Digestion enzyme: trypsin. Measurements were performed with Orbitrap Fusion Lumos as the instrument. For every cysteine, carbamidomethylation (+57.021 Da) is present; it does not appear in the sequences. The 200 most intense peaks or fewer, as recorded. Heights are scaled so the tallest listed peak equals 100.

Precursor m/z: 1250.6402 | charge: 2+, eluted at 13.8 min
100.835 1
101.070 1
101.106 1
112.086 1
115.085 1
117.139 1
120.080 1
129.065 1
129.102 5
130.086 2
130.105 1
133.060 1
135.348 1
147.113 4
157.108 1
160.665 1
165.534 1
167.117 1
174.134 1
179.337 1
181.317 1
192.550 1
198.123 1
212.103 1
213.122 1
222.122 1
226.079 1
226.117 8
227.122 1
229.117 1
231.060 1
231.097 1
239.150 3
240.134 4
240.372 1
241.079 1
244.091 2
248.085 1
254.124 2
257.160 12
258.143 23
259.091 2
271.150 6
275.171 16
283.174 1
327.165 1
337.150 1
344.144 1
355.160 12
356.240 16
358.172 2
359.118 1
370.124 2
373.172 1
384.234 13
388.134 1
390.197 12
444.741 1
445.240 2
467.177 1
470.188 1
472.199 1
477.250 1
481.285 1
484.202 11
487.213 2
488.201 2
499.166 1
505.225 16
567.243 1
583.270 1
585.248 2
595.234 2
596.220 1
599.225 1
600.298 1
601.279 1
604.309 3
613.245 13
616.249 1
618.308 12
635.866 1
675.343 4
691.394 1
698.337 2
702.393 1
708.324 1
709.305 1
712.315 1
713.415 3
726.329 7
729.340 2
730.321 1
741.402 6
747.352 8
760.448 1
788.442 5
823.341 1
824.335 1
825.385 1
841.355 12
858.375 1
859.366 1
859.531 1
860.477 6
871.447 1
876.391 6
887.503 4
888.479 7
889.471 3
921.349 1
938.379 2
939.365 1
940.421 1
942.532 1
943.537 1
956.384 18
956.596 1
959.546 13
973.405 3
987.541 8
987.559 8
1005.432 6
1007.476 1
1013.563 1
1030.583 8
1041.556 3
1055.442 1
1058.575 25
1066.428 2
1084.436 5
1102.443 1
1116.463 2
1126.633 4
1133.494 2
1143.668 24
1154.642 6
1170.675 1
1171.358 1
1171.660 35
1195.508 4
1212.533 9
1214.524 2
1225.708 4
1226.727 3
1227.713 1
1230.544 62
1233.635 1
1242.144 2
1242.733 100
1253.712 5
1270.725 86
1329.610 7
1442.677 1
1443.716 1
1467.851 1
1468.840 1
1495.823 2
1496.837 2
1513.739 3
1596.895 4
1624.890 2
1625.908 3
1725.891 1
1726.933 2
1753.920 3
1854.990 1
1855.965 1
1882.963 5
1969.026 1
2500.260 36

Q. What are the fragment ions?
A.
mz,ion
1242.73,a11
1270.73,b11
1230.54,y10
2500.26,prec
1171.66,b10
1058.58,b9
1143.67,a10
258.14,y2-NH3
356.24,a3
275.17,y2
505.23,y4
613.25,int PQEEE
384.23,b3
959.55,a8
355.16,int PQE
618.31,y5
390.20,y3
257.16,y2-H2O
484.20,int PQEE
1212.53,y10-H2O
747.35,y6
1030.58,a9
226.12,int PQ
987.54,b8
1329.61,y11
726.33,int PQEEEL
741.40,b6
1154.64,b10-NH3
876.39,y7
1005.43,y8
271.15,b2
129.10,y1-H2O
1253.71,b11-NH3
1882.96,b16
147.11,y1
1596.90,a14
675.34,int PPYFVA
1041.56,b9-NH3
1513.74,y13
1753.92,b15
604.31,int PPYFV
254.12,b2-NH3
130.09,y1-NH3
1116.46,y9-NH3
1624.89,b14
488.20,y4-NH3
259.09,int EE
1133.49,y9
370.12,int EEE-H2O
358.17,int PPY
487.21,y4-H2O
729.34,y6-H2O
244.09,int DQ
344.14,int LDD
373.17,y3-NH3
359.12,int DDQ
388.13,int EEE
871.45,b7-NH3
481.29,b4
241.08,int EE-H2O
858.38,y7-H2O
337.15,int PQE-H2O
859.37,y7-NH3
600.30,y5-H2O
601.28,y5-NH3
730.32,y6-NH3
101.07,Imm-Q
227.12,int PQ M+1
120.08,Imm-F
472.20,int LDDQ
198.12,int PQ-CO
231.06,int DD
635.87,b11++
229.12,int LD
231.10,int EE-CO
130.11,y1-H2O M+1
112.09,Imm-R-NH3
101.11,Imm-K

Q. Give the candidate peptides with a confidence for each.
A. RNIPPYFVALVPQEEELDDQK
Confidence in the match: near certain

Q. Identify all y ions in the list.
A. y1, y2, y3, y4, y5, y6, y7, y8, y9, y10, y11 and y13.

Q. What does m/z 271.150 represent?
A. The ion b2 gives the peak at m/z 271.150; it corresponds to the first 2 residues (RN), charge 1+.